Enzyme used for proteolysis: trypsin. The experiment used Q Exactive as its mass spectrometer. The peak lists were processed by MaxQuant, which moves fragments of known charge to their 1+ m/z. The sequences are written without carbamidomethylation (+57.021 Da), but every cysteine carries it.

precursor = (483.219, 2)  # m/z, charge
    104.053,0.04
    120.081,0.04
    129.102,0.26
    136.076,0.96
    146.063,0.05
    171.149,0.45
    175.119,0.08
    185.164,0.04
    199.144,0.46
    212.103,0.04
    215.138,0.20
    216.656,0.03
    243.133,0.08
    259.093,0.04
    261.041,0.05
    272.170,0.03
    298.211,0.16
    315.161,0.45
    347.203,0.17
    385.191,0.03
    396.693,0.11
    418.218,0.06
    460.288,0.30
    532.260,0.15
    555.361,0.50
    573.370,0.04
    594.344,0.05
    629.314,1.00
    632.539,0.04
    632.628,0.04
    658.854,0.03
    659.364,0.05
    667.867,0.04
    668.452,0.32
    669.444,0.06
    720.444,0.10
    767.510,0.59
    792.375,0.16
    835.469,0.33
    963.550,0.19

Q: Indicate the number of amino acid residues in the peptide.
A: 7 residues long.

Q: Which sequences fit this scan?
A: [Acetyl]-MYPNWGR
Assignment confidence: 99%

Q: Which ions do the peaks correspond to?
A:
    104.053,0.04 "imm M"
    120.081,0.04 "?"
    129.102,0.26 "?"
    136.076,0.96 "imm Y"
    146.063,0.05 "a1"
    171.149,0.45 "?"
    175.119,0.08 "y1"
    185.164,0.04 "?"
    199.144,0.46 "?"
    212.103,0.04 "?"
    215.138,0.20 "?"
    216.656,0.03 "?"
    243.133,0.08 "?"
    259.093,0.04 "?"
    261.041,0.05 "?"
    272.170,0.03 "?"
    298.211,0.16 "?"
    315.161,0.45 "y5++"
    347.203,0.17 "?"
    385.191,0.03 "?"
    396.693,0.11 "y6++"
    418.218,0.06 "y3"
    460.288,0.30 "?"
    532.260,0.15 "y4"
    555.361,0.50 "?"
    573.370,0.04 "?"
    594.344,0.05 "?"
    629.314,1.00 "y5"
    632.539,0.04 "?"
    632.628,0.04 "?"
    658.854,0.03 "?"
    659.364,0.05 "?"
    667.867,0.04 "?"
    668.452,0.32 "?"
    669.444,0.06 "?"
    720.444,0.10 "?"
    767.510,0.59 "?"
    792.375,0.16 "y6"
    835.469,0.33 "?"
    963.550,0.19 "?"

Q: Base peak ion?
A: m/z 629.314 is labelled y5, which refers to the last 5 residues (PNWGR), charge 1+.